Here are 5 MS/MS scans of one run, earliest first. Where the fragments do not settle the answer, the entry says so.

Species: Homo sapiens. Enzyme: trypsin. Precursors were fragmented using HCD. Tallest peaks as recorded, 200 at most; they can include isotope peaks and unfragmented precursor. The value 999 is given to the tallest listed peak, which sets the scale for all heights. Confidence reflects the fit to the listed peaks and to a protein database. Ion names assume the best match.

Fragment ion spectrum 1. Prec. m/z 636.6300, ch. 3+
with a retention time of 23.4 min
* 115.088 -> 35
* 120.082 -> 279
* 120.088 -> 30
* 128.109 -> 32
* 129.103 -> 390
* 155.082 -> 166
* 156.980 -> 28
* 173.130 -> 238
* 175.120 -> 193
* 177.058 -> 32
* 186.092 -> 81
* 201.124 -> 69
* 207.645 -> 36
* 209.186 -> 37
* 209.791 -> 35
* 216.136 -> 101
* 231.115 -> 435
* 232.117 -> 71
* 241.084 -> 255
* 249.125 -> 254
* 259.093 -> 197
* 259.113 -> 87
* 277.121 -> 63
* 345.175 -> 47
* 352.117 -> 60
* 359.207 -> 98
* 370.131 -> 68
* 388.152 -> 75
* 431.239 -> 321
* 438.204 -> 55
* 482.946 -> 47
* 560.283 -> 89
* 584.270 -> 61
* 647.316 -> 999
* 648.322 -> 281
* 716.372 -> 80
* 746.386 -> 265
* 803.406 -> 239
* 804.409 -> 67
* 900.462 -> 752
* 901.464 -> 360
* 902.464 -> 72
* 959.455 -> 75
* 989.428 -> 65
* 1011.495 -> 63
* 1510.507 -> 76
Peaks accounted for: {"175.120": "y1+", "431.239": "y3+", "560.283": "y4+", "647.316": "y5+", "746.386": "y6+", "803.406": "y7+", "900.462": "y8+", "277.121": "b2+", "1011.495": "y9-NH3+", "388.152": "b3-H2O+", "989.428": "b8-H2O+", "249.125": "a2+", "155.082": "int PG", "216.136": "int SK", "241.084": "int EE-H2O", "259.093": "int EE", "120.082": "immonium F", "648.322": "y5+ iso1", "804.409": "y7+ iso1", "901.464": "y8+ iso1", "902.464": "y8+ iso2"}
Proposed peptide: EFEEESKQPGVSEQQR via the M+1 peak
Probability correct: 70%
Alternative assignments: EFEEESKQ(deam)PGVSEQQR (prob. 20%)
A deamidated peptide is hard to tell from a heavier isotope of the unmodified one.
Source protein: Metastasis-associated protein MTA2 (MTA2, O94776)
Observed mass: 1906.868 Da (M+1 peak)

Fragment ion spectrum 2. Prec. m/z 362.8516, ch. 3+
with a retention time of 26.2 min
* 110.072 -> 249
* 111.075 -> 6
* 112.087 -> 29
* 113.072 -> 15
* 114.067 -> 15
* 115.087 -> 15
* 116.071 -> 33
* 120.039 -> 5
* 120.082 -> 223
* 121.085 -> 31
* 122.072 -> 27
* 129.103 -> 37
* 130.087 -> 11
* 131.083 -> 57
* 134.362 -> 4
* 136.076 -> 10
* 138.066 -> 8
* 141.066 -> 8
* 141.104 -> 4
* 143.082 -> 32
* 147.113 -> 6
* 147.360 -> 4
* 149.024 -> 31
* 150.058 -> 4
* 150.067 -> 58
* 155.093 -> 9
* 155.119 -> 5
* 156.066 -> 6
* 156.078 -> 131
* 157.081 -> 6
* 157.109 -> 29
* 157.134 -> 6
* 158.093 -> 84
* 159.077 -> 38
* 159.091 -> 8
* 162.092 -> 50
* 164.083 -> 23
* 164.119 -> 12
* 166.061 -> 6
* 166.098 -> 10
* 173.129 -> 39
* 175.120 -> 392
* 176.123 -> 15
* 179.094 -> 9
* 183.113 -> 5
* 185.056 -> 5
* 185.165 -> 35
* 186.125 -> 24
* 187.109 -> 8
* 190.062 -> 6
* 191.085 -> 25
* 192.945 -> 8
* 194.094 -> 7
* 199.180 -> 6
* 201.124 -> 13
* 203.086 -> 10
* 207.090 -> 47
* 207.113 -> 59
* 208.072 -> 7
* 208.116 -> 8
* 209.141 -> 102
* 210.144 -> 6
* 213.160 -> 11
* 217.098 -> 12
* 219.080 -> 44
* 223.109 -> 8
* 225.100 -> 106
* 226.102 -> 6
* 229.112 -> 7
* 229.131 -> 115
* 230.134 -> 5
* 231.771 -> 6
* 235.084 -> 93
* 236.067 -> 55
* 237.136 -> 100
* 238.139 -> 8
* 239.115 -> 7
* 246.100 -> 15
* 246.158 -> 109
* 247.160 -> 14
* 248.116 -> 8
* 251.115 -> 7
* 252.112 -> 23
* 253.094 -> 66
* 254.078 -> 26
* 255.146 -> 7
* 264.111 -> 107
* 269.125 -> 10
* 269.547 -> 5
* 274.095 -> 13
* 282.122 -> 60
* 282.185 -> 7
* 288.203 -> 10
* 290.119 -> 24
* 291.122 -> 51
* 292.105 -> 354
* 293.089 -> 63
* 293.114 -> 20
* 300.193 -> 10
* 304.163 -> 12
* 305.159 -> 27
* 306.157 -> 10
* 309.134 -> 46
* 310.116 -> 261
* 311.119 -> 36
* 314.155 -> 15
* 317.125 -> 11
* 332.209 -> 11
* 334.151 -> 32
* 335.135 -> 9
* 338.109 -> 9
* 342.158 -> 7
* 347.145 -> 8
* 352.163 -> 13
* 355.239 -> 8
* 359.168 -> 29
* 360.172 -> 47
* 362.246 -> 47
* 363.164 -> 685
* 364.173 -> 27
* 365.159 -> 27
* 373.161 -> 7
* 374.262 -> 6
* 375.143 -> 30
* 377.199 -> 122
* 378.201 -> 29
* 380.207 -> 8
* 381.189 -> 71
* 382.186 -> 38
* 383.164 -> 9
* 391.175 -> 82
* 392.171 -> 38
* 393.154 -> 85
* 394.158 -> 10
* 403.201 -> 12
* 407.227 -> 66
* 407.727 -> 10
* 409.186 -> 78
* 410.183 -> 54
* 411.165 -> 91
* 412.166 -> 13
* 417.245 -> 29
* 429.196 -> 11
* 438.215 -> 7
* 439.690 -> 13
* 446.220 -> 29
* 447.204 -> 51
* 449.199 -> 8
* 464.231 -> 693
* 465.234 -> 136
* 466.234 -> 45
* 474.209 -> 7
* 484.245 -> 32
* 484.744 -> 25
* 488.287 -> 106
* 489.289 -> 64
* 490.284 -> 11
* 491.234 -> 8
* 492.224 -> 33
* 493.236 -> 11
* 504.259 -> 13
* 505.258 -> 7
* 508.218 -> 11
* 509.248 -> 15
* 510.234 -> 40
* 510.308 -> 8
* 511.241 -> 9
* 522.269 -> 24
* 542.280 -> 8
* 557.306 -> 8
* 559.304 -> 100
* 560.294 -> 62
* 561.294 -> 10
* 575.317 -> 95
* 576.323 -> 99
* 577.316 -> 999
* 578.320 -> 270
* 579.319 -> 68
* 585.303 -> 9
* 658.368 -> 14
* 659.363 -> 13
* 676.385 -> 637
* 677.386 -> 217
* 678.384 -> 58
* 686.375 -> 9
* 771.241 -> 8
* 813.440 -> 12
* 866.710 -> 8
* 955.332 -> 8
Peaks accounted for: {"175.120": "y1+", "246.158": "y2+", "377.199": "y3+", "464.231": "y4+", "577.316": "y5+", "676.385": "y6+", "813.440": "y7+", "407.227": "y7++", "159.077": "b2+", "411.165": "b4+", "510.234": "b5+", "157.109": "y1-H2O+", "158.093": "y1-NH3+", "229.131": "y2-NH3+", "360.172": "y3-NH3+", "446.220": "y4-H2O+", "447.204": "y4-NH3+", "559.304": "y5-H2O+", "560.294": "y5-NH3+", "658.368": "y6-H2O+", "659.363": "y6-NH3+", "484.245": "y9-H2O++", "141.066": "b2-H2O+", "393.154": "b4-H2O+", "492.224": "b5-H2O+", "131.083": "a2+", "173.129": "int LS-CO", "183.113": "int LS-H2O", "185.165": "int VL-CO", "191.085": "int SM-CO", "201.124": "int LS", "203.086": "int MA", "209.141": "int HV-CO", "213.160": "int VL", "219.080": "int SM", "225.100": "int N(deam)H-CO", "237.136": "int HV", "253.094": "int N(deam)H", "282.185": "int VLS-H2O", "290.119": "int SMA", "300.193": "int VLS", "310.116": "int GN(deam)H", "352.163": "int N(deam)HV", "403.201": "int LSMA", "409.186": "int GN(deam)HV", "110.072": "immonium H", "112.087": "immonium R-NH3", "111.075": "immonium H iso1", "176.123": "y1+ iso1", "210.144": "int HV-CO iso1", "226.102": "int N(deam)H-CO iso1", "230.134": "y2-NH3+ iso1", "238.139": "int HV iso1", "247.160": "y2+ iso1", "311.119": "int GN(deam)H iso1", "378.201": "y3+ iso1", "394.158": "b4-H2O+ iso1", "407.727": "y7++ iso1", "412.166": "b4+ iso1", "465.234": "y4+ iso1", "466.234": "y4+ iso2", "484.744": "y9-H2O++ iso1", "511.241": "b5+ iso1", "561.294": "y5-NH3+ iso1", "578.320": "y5+ iso1", "579.319": "y5+ iso2", "677.386": "y6+ iso1", "678.384": "y6+ iso2"}
Proposed peptide: TGN(deam)HVLSMAR
Probability correct: 99%
Source protein: Copine-5 (CPNE5, Q9HCH3)
Observed mass: 1085.533 Da

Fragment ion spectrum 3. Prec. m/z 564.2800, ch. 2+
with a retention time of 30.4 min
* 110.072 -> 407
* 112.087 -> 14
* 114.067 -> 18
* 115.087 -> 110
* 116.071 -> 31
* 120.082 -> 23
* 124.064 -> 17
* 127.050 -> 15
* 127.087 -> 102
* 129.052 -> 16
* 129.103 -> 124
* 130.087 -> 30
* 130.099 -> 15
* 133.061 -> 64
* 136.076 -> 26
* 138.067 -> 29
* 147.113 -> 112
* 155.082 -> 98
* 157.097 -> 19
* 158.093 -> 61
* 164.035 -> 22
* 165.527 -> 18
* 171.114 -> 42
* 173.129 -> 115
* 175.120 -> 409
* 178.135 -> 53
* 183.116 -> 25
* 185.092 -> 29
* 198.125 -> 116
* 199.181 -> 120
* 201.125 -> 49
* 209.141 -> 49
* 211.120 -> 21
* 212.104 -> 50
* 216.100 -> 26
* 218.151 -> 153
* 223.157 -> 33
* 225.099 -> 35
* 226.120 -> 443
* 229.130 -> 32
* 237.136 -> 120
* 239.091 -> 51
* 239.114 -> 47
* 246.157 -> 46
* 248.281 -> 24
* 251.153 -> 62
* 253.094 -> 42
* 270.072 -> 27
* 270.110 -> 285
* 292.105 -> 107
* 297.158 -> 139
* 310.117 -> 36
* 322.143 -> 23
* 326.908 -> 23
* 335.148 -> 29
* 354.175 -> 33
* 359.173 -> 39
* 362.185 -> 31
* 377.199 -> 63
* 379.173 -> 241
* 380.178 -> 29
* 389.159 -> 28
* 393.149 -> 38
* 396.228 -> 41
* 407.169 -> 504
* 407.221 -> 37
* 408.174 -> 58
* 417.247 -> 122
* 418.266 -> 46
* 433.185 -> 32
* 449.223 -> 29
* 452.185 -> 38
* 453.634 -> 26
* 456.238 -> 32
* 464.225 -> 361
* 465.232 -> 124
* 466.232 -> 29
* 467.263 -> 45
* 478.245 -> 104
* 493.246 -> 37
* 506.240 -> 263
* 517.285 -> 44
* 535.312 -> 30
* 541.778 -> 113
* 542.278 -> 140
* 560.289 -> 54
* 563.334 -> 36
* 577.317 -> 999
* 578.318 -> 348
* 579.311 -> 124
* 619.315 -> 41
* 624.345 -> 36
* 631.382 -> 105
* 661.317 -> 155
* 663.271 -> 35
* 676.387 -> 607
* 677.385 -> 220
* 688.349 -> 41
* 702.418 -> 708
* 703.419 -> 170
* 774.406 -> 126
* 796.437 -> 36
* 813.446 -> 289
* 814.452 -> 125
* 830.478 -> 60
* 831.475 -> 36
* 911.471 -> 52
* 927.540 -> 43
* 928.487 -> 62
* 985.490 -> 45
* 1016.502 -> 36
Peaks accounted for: {"175.120": "y1+", "246.157": "y2+", "377.199": "y3+", "464.225": "y4+", "577.317": "y5+", "676.387": "y6+", "813.446": "y7+", "407.221": "y7++", "452.185": "b4+", "158.093": "y1-NH3+", "229.130": "y2-NH3+", "560.289": "y5-NH3+", "116.071": "a1+", "110.072": "immonium H", "112.087": "immonium R-NH3", "465.232": "y4+ iso1", "466.232": "y4+ iso2", "578.318": "y5+ iso1", "677.385": "y6+ iso1", "814.452": "y7+ iso1"}
Proposed peptide: (ac)-TGNHVLSMAR
Probability correct: 90%
Source protein: Copine-5 (CPNE5, Q9HCH3)
Observed mass: 1126.545 Da

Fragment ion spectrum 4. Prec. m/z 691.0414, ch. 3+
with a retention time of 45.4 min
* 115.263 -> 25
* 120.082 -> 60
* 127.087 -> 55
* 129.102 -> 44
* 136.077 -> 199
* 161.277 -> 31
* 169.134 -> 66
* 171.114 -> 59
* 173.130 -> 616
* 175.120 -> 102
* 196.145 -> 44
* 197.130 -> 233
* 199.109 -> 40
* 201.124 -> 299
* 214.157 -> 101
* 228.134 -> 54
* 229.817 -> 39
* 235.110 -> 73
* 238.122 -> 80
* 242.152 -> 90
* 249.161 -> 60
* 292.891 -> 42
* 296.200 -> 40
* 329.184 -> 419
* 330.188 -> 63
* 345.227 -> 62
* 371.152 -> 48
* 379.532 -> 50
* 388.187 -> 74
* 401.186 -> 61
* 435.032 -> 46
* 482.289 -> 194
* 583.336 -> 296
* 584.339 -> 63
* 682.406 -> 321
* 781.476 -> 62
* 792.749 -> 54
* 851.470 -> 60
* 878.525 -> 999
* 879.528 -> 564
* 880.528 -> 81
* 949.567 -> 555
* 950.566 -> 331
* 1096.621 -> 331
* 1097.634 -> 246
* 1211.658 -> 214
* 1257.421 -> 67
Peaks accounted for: {"175.120": "y1+", "345.227": "y3+", "482.289": "y4+", "583.336": "y5+", "682.406": "y6+", "781.476": "y7+", "878.525": "y8+", "949.567": "y9+", "1096.621": "y10+", "1211.658": "y11+", "201.124": "b2+", "329.184": "b3+", "173.130": "a2+", "169.134": "int PV-CO", "171.114": "int VA", "197.130": "int PV", "199.109": "int PT", "214.157": "int QL-CO", "228.134": "int VQ", "242.152": "int QL", "296.200": "int PVV", "120.082": "immonium F", "136.077": "immonium Y", "330.188": "b3+ iso1", "584.339": "y5+ iso1", "879.528": "y8+ iso1", "880.528": "y8+ iso2", "950.566": "y9+ iso1"}
Proposed peptide: TVQLYGPTN(deam)FAPVVTHVAR
Probability correct: 99%
Source protein: Copine-5 (CPNE5, Q9HCH3)
Observed mass: 2070.102 Da

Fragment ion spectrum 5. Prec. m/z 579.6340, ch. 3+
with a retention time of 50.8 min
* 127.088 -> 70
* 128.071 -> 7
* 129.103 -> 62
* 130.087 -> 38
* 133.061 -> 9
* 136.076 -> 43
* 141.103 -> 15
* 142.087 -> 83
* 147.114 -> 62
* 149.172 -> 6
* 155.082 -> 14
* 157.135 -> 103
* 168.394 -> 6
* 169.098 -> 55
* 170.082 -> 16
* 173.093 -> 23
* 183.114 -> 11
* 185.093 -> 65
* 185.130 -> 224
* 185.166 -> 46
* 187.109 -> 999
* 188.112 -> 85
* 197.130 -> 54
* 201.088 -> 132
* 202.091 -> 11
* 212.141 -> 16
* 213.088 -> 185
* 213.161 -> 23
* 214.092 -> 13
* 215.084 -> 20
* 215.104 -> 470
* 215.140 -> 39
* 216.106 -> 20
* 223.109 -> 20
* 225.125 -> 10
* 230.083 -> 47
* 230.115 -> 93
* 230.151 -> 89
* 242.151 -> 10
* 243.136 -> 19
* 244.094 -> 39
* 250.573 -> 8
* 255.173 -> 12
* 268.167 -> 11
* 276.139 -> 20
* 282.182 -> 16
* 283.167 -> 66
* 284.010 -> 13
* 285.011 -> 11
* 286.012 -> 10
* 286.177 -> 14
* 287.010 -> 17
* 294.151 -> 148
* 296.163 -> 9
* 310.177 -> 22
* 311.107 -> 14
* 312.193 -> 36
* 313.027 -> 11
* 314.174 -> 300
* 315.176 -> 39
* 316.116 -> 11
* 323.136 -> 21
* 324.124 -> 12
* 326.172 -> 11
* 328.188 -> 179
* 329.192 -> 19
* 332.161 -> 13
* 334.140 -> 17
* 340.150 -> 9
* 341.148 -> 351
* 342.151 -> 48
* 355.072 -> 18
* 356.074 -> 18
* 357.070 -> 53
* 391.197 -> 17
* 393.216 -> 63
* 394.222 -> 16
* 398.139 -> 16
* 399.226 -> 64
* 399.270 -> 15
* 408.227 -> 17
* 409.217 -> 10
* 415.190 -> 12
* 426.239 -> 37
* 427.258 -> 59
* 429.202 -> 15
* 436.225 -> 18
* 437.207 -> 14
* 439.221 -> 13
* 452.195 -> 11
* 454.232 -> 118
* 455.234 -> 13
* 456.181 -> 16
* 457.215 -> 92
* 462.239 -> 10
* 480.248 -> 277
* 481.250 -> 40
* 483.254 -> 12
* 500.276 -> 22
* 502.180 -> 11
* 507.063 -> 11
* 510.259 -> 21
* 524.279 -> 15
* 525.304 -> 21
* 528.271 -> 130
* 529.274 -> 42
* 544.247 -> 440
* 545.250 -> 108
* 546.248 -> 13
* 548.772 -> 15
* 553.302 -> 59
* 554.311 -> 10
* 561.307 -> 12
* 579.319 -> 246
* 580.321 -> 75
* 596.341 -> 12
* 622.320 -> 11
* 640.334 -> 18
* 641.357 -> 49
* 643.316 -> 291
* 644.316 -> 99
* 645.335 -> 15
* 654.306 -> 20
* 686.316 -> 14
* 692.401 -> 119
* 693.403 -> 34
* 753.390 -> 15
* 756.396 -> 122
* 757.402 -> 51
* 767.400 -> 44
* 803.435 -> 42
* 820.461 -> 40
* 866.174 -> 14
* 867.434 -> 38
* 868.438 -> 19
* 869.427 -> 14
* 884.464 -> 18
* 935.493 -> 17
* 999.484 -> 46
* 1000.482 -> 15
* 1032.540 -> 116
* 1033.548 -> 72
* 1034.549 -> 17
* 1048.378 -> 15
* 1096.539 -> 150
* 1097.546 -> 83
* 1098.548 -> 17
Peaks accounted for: {"147.114": "y1+", "294.151": "y2+", "457.215": "y3+", "544.247": "y4+", "643.316": "y5+", "756.396": "y6+", "884.464": "y7+", "999.484": "y8+", "1096.539": "y9+", "548.772": "y9++", "215.104": "b2+", "328.188": "b3+", "399.226": "b4+", "528.271": "b5+", "641.357": "b6+", "129.103": "y1-H2O+", "130.087": "y1-NH3+", "230.151": "y2-CH4SO+", "276.139": "y2-H2O+", "393.216": "y3-CH4SO+", "480.248": "y4-CH4SO+", "579.319": "y5-CH4SO+", "692.401": "y6-CH4SO+", "820.461": "y7-CH4SO+", "867.434": "y7-NH3+", "935.493": "y8-CH4SO+", "1032.540": "y9-CH4SO+", "753.390": "y13-NH3++", "310.177": "b3-H2O+", "510.259": "b5-H2O+", "187.109": "a2+", "500.276": "a5+", "157.135": "int LA-CO", "173.093": "int AE-CO", "185.093": "int PD-CO", "185.130": "int LA", "185.166": "int VL-CO", "201.088": "int AE", "213.088": "int PD", "213.161": "int VL", "215.140": "int EI-CO", "225.125": "int EI-H2O", "242.151": "int QL", "243.136": "int EI", "244.094": "int DQ", "296.163": "int LAE-H2O", "311.107": "int YM(ox)", "314.174": "int LAE", "326.172": "int IPD", "341.148": "int PDQ", "398.139": "int SYM(ox)", "427.258": "int LAEI", "454.232": "int IPDQ", "553.302": "int PDQLV", "640.334": "int PDQLVS", "136.076": "immonium Y", "188.112": "a2+ iso1", "202.091": "int AE iso1", "214.092": "int PD iso1", "216.106": "b2+ iso1", "315.176": "int LAE iso1", "329.192": "b3+ iso1", "342.151": "int PDQ iso1", "394.222": "y3-CH4SO+ iso1", "455.234": "int IPDQ iso1", "481.250": "y4-CH4SO+ iso1", "529.274": "b5+ iso1", "545.250": "y4+ iso1", "546.248": "y4+ iso2", "580.321": "y5-CH4SO+ iso1", "644.316": "y5+ iso1", "693.403": "y6-CH4SO+ iso1", "757.402": "y6+ iso1", "868.438": "y7-NH3+ iso1", "1000.482": "y8+ iso1", "1033.548": "y9-CH4SO+ iso1", "1034.549": "y9-CH4SO+ iso2", "1097.546": "y9+ iso1", "1098.548": "y9+ iso2"}
Proposed peptide: DVLAEIPDQLVSYM(ox)K
Probability correct: 99%
Source protein: Copine-5 (CPNE5, Q9HCH3)
Observed mass: 1735.880 Da